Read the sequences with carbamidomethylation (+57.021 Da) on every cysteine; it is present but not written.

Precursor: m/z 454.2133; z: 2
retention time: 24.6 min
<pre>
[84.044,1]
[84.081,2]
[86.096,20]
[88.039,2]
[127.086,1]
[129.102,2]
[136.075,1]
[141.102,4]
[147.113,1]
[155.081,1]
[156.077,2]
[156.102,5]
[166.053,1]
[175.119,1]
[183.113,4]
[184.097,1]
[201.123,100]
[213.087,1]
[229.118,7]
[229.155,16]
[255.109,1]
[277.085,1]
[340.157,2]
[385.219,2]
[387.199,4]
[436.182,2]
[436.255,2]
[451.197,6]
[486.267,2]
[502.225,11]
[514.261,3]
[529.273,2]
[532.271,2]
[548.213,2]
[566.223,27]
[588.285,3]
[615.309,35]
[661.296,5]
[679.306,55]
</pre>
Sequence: DIIDREM(ox)
Confidence in the match: secure
Not ruled out: -
PTMs: oxidation on M7 | Chemical formula: C36H62N10O15S | Monoisotopic mass: 906.4117 Da | Protein: Thioredoxin domain-containing protein (KIW84_056158, A0A9D4WYK3) | Position in protein: 164-170 | Protein's organism: Pisum sativum | Measured neutral mass: 906.412 Da | Order not shown by the fragments: D1-I2, R5-E6
Fragment assignments:
201.123 → a(2)+
679.306 → y(5)+
615.309 → y(5)-CH4SO+
566.223 → y(4)+
86.096 → imm(L/I)
502.225 → y(4)-CH4SO+
229.118 → b(2)+
451.197 → y(3)+
661.296 → y(5)-H2O+
387.199 → y(3)-CH4SO+
514.261 → int(IDRE)
385.219 → int(IDR)
340.157 → y(5)++
548.213 → y(4)-H2O+
88.039 → a(1)+
166.053 → y(1)+
84.044 → imm(E-H2O)
277.085 → y(2)-H2O+

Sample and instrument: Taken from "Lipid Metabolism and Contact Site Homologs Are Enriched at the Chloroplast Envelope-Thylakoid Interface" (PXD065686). The sample was taken from Lathyrus oleraceus. The sample: material: chloroplast membrane fraction; extract: sucrose gradient membrane fraction, in-gel tryptic digest. The protease used was trypsin. Recorded on Orbitrap Eclipse.